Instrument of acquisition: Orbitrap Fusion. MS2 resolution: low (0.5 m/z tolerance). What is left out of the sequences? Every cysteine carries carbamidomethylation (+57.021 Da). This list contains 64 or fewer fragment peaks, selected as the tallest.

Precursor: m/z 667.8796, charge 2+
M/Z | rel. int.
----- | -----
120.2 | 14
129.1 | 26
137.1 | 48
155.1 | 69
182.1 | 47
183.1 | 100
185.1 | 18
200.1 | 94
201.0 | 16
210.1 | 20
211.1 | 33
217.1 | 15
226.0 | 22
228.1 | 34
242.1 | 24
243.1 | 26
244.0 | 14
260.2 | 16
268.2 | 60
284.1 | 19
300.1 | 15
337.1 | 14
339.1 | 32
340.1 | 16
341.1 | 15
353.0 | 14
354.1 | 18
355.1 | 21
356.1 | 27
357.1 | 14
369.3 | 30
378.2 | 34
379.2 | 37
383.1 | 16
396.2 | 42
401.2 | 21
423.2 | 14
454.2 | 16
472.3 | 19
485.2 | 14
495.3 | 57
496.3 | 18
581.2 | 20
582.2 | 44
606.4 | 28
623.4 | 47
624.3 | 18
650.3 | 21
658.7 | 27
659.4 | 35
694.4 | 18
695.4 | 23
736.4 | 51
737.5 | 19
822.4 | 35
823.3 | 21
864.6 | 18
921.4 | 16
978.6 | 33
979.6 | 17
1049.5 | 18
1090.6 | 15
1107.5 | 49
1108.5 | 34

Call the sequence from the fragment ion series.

The neutral mass is 1333.745 Da for the 2+ precursor at m/z 667.8796.

y ions read from the C-terminal end; the starting point is water plus a proton (19.018):
y? 155.1: +136.1 = an unread stretch
y? 268.2: +113.1 = L/I
y? 396.2: +128.0 = K/Q
y? 495.3: +99.1 = V
y? 623.4: +128.1 = K/Q
y? 736.4: +113.0 = L/I
y? 864.6: +128.2 = K/Q
y? 978.6: +114.0 = N
y? 1107.5: +128.9 = E
Remainder from the last y ion to MH+: 227.3 = a mass that would fit A + R, or K/Q + V, or L/I + N

These singly charged ions give only part of the sequence: <227.3>EN(K/Q)L(K/Q)V(K/Q)L<136.1>. Mass does not tell L from I, so L stands for either.

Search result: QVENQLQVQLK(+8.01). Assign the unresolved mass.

- QV: calculated 227.127, observed 227.3
- K(+8.01): calculated 136.109, observed 136.1
Its calculated mass is 1333.745 Da, and the precursor gives 1333.745.

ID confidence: 99%
Peak annotations:
137.1,y1-H2O
155.1,y1
200.1,a2
210.1,b2-H2O
211.1,b2-NH3
228.1,b2
268.2,y2
339.1,b3-H2O
378.2,y3-H2O
379.2,y3-NH3
396.2,y3
454.2,b4-NH3
495.3,y4
496.3,y4 isotope
581.2,b5-H2O
582.2,b5-NH3
606.4,y5-NH3
623.4,y5
624.3,y5 isotope
694.4,b6-H2O
695.4,b6-NH3
736.4,y6
737.5,y6 isotope
864.6,y7
921.4,b8-H2O
978.6,y8
979.6,y8 isotope
1049.5,b9-H2O
1090.6,y9-NH3
1107.5,y9
1108.5,y9 isotope